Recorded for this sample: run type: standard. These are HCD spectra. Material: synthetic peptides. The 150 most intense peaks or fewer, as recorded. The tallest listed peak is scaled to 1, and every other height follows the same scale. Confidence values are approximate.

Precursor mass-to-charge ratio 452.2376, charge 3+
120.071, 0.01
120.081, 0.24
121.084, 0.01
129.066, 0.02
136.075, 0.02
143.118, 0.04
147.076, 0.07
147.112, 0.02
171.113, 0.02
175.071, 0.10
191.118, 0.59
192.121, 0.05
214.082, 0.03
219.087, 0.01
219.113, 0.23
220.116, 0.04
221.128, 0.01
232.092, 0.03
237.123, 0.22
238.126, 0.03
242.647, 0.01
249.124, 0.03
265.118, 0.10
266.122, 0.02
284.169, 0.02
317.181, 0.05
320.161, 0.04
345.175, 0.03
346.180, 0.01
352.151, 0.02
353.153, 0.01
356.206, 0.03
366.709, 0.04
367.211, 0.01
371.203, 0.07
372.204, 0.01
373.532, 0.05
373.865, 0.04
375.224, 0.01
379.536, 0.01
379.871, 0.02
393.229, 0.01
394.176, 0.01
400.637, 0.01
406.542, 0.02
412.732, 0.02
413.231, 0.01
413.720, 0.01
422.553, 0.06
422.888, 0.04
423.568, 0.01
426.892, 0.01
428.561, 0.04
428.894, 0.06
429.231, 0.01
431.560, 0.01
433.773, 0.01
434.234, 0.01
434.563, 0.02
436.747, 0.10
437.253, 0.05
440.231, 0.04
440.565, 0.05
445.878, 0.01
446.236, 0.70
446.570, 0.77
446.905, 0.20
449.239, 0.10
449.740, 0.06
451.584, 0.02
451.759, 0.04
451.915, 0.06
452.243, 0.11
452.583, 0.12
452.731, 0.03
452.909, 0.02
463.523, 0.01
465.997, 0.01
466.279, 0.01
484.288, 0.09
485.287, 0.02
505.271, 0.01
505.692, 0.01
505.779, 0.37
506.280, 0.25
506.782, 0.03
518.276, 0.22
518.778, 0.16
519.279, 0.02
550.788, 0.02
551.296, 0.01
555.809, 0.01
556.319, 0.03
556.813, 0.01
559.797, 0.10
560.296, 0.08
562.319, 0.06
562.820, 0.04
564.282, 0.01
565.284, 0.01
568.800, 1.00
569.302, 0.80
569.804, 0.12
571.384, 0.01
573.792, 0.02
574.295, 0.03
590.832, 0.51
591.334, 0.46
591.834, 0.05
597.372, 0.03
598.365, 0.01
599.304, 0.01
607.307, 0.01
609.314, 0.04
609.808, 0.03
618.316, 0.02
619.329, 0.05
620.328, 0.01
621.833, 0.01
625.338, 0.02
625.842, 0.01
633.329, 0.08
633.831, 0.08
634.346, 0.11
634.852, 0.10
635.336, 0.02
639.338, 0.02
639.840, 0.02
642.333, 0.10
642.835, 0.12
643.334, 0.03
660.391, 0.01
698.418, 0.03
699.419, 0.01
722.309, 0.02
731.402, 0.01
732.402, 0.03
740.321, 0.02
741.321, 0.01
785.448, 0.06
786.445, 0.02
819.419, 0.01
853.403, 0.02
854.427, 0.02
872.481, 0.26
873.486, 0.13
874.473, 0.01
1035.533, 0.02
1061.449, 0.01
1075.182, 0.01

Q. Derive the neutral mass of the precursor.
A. With 1.00728 as the proton mass, (m/z − 1.00728) × 3 = 1353.691 Da.

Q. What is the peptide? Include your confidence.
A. AFTYSSTLISHK
Match confidence: 99%

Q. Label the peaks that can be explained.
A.
| m/z | ion |
|---|---|
| 120.08 | imm(F) |
| 121.08 | imm(F) 13C |
| 136.08 | imm(Y) |
| 147.08 | int(SS-CO) |
| 147.11 | y1 |
| 175.07 | int(SS) |
| 191.12 | a2 |
| 192.12 | a2 13C |
| 219.11 | b2 |
| 220.12 | b2 13C |
| 221.13 | int(FT-CO) |
| 237.12 | int(TY-CO) |
| 238.13 | int(TY-CO) 13C |
| 242.65 | y4²⁺ |
| 249.12 | int(FT) |
| 265.12 | int(TY) |
| 266.12 | int(TY) 13C |
| 284.17 | y2 |
| 320.16 | b3 |
| 352.15 | int(TYS) |
| 353.15 | int(TYS) 13C |
| 371.20 | y3 |
| 372.20 | y3 13C |
| 379.54 | y10³⁺ |
| 393.23 | y7²⁺ |
| 428.56 | y11³⁺ |
| 428.89 | y11³⁺ 13C |
| 429.23 | y11³⁺ 13C2 |
| 436.75 | y8²⁺ |
| 437.25 | y8²⁺ 13C |
| 446.24 | precursor-H2O³⁺ |
| 446.57 | precursor-H2O³⁺ 13C |
| 446.91 | precursor-H2O³⁺ 13C2 |
| 466.28 | y4-H2O |
| 484.29 | y4 |
| 485.29 | y4 13C |
| 518.28 | y9²⁺ |
| 518.78 | y9²⁺ 13C |
| 519.28 | y9²⁺ 13C2 |
| 559.80 | y10-H2O²⁺ |
| 560.30 | y10-H2O²⁺ 13C |
| 568.80 | y10²⁺ |
| 569.30 | y10²⁺ 13C |
| 569.80 | y10²⁺ 13C2 |
| 597.37 | y5 |
| 633.33 | y11-H2O²⁺ |
| 633.83 | y11-H2O²⁺ 13C |
| 642.33 | y11²⁺ |
| 642.84 | y11²⁺ 13C |
| 643.33 | y11²⁺ 13C2 |
| 698.42 | y6 |
| 699.42 | y6 13C |
| 740.32 | b7-H2O |
| 741.32 | b7-H2O 13C |
| 785.45 | y7 |
| 786.45 | y7 13C |
| 853.40 | b8-H2O |
| 872.48 | y8 |
| 873.49 | y8 13C |